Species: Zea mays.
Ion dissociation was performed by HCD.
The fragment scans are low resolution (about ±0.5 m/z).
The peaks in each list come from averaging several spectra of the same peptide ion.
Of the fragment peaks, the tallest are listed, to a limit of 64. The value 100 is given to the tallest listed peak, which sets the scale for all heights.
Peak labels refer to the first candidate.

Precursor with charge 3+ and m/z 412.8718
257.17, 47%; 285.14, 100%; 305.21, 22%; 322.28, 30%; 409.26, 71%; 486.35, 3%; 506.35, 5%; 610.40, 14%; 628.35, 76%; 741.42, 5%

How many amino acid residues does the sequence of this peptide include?
The peptide has 10 residues.

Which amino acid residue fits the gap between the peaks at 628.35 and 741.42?
Gap of 113.07 observed, consistent with residue mass 113.08 for leucine or isoleucine (L/I).

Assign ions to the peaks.
322.28 y2 +FR | 409.26 y3 +S | 285.14 b2 +HF | 628.35 b5 +EVD | 741.42 b6 +L | 610.40 b5-H2O | 257.17 a2 | 305.21 y5++ or y2-NH3

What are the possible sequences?
HFEVDLSSFR (very strong, 99%)